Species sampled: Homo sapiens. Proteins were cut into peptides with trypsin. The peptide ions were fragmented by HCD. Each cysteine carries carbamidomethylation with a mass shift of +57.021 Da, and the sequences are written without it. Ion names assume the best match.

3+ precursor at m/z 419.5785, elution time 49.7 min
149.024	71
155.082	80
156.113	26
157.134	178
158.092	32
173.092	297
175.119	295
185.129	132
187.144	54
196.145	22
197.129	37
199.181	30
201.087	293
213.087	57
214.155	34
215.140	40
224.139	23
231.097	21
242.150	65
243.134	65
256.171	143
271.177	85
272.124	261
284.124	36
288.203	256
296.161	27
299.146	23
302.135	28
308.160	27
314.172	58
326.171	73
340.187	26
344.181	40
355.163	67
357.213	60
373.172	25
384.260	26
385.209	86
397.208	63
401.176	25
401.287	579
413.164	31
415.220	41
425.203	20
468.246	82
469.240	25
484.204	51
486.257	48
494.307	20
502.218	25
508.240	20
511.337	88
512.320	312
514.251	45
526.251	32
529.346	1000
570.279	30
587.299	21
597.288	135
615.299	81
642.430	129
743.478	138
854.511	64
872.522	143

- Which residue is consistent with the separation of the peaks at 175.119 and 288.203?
  The residue mass of leucine or isoleucine (L/I) is 113.084, which matches the gap of 113.084.

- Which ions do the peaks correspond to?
  529.346: y4, 401.287: y3, 512.320: y4-NH3, 173.092: a2, 175.119: y1, 201.087: b2, 272.124: b3, 288.203: y2, 157.134: int(AL-CO), 872.522: y7, 743.478: y6, 597.288: b6-H2O, 185.129: int(AL), 642.430: y5, 511.337: y4-H2O, 385.209: b4, 271.177: y2-NH3, 615.299: b6, 326.171: int(LET-H2O), 243.134: int(LE), 242.150: int(LQ), 854.511: y7-H2O, 357.213: a4, 314.172: int(EAL), 213.087: int(ET-H2O), 187.144: int(TL-CO), 486.257: a5, 514.251: b5, 415.220: int(ALET), 215.140: int(TL), 344.181: int(LET), 197.129: int(TL-H2O), 214.155: int(LQ-CO), 158.092: y1-NH3, 296.161: int(EAL-H2O), 384.260: y3-NH3, 231.097: int(ET)

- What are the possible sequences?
  AEALETLQIIR
Match probability: 0.99

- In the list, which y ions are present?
  y1, y2, y3, y4, y5, y6 and y7.

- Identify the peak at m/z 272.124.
  m/z: 272.124 | Ion: b3 | Description: the first 3 residues (AEA), charge 1+

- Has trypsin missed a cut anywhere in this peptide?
  Count: 0.

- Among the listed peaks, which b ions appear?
  b2, b3, b4, b5 and b6.